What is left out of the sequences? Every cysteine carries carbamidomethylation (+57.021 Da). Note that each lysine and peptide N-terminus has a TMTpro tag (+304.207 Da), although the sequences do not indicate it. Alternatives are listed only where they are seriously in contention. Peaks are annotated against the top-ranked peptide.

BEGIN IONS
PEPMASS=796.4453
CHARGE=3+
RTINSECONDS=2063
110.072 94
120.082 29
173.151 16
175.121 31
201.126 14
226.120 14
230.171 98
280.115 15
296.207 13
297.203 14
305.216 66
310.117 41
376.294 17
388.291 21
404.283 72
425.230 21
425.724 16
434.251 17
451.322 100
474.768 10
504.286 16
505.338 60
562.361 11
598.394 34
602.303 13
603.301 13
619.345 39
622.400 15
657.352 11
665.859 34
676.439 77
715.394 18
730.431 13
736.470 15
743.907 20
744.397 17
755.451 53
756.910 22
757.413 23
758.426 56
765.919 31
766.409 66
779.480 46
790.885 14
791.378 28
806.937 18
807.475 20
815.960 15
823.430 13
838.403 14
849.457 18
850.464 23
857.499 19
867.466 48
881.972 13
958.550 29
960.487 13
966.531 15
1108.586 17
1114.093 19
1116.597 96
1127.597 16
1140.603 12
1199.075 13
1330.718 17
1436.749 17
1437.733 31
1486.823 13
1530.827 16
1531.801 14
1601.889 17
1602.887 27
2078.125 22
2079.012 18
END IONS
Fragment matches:
120.082,imm. F
305.216,cleaved tag
376.294,a1
404.283,b1
451.322,y1
505.338,b2
598.394,y2
657.352,b9-NH3++
665.859,b9++
715.394,b10++
756.910,b11-H2O++
757.413,b11-NH3++
758.426,y3
765.919,b11++
806.937,b12-NH3++
857.499,y4
958.550,y5
960.487,b14-NH3++
1330.718,b9
1530.827,b11
Top candidate: VTPQREEGEVTVCFK
How sure: probable
Alternative assignments: none
Chemical formula: C92[13C]14H173N23[15N]4O32S; Calculated monoisotopic mass: 2386.2812 Da; Explained intensity: 33%; Bonds covered: 8 of 14; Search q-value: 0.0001; Protein match: Dynactin subunit 4 (Dctn4, Q8CBY8); Observed mass: 2386.314 Da; Residues whose order the peaks leave open: P3-E9

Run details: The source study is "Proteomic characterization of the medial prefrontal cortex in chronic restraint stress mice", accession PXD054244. Sample origin: Mus musculus. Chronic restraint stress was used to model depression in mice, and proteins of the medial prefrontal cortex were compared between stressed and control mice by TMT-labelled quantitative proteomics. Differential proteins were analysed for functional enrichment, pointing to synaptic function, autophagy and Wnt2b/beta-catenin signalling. The digest was prepared with trypsin. Tandem mass spectra were obtained on Orbitrap Fusion Lumos.